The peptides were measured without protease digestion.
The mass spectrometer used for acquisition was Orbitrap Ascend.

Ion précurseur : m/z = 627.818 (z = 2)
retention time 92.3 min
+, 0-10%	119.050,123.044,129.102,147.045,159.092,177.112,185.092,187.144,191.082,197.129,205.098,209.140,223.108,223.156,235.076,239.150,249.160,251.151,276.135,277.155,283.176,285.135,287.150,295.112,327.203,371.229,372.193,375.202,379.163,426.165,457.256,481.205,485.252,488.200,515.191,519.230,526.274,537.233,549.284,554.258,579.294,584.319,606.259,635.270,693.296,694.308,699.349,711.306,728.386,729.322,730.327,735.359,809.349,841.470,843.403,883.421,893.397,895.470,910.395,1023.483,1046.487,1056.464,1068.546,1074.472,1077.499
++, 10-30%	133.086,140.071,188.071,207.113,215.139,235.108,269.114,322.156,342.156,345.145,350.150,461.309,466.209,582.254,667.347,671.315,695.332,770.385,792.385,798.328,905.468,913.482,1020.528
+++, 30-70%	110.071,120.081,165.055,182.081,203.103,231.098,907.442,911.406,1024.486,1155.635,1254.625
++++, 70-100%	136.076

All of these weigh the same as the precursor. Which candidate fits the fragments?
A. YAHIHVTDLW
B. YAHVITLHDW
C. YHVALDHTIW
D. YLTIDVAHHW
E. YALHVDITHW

Answer: E
Matched b and y ions: 5 for A, 5 for B, 4 for C, 4 for D and 11 for E.

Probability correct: 99%
Assignments: 205.098 [y(1)], 342.156 [y(2)], 671.315 [y(5)], 770.385 [y(6)], 907.442 [y(7)], 1020.528 [y(8)], 235.108 [b(2)], 485.252 [b(4)], 584.319 [b(5)], 699.349 [b(6)], 913.482 [b(8)], 895.470 [b(8)-H2O], 207.113 [a(2)], 457.256 [a(4)], 1254.625 [p], 110.071 [imm(H)], 136.076 [imm(Y)], 159.092 [imm(W)]
Looks chimeric with: TEITDDLHFY/2 at m/z 627.29, with 182.081 [y(1)], 231.098 [b(2)], 466.209 [y(3)], 579.294 [y(4)], 809.349 [y(6)], 910.395 [y(7)], 1023.483 [y(8)]